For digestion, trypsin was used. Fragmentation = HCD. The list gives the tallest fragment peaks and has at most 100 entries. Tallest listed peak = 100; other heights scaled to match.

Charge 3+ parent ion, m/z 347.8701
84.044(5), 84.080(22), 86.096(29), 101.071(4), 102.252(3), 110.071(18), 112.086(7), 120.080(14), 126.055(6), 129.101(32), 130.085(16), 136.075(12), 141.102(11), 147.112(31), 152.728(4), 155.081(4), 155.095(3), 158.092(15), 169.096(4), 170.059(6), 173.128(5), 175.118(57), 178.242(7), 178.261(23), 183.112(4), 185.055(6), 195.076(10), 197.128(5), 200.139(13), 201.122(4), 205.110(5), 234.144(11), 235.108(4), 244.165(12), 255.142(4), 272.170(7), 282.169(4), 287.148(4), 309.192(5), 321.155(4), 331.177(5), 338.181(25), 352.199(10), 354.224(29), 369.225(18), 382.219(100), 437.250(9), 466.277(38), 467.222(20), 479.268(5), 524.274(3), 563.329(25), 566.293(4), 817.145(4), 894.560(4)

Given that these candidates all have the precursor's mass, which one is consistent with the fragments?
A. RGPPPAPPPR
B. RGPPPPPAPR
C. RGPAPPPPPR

Candidate C, RGPAPPPPPR. Totals of matched b and y ions: 4 for A, 2 for B and 8 for C.

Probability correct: 99%
Ion assignments:
imm. R-NH3: 112.086
y1-NH3: 158.092
y1: 175.118
y2-NH3: 255.142
y2: 272.170
y5²⁺: 282.169
y3-NH3: 352.199
a4: 354.224
y3: 369.225
b4: 382.219
y4: 466.277
b5: 479.268
y5: 563.329